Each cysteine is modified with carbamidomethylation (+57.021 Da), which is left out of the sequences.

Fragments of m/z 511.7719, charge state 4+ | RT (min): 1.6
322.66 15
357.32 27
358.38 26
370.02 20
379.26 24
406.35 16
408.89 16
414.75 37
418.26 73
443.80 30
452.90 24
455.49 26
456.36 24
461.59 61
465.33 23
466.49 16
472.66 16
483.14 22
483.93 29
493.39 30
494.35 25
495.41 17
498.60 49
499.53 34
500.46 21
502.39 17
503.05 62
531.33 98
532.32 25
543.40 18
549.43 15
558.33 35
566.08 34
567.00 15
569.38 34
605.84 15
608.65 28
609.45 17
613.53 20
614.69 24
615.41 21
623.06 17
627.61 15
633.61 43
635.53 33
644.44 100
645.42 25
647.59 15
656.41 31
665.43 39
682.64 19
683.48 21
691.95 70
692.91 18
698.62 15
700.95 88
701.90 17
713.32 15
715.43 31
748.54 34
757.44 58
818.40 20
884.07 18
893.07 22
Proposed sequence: QHEFSQATGELTALLSAIK, probability 0.99
PTMs: none; Elemental formula: C90H146N24O30; Mass error: -2.5 ppm; Cleavages seen: 8 of 18; Precursor neutral mass: 2043.058 Da
Fragment matches: b6 2+ 379.26, y8 2+ 408.89, b7 2+ 414.75, y4 418.26, y9 2+ or b8 2+ 465.33, y5 531.33, y5 isotope 532.32, y11 2+ or b10 2+ 558.33, b11 2+ 614.69, y6 644.44, y6 isotope 645.42, b12 2+ 665.43, b13 2+ 700.95, y7 715.43, b14 2+ or b6 757.44, b17 2+ 893.07

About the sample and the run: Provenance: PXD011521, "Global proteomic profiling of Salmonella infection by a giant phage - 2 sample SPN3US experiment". Cells pelleted and boiled in SDS buffer; SDS-PAGE with six gel slices per lane; TCEP reduction, iodoacetamide alkylation, trypsin digestion; label-free HPLC-ESI-MS/MS on an LTQ Orbitrap Velos Pro. The sample was digested using trypsin. Data were collected on LTQ Orbitrap Velos. Low-resolution MS/MS; allow 0.5 m/z on fragment masses.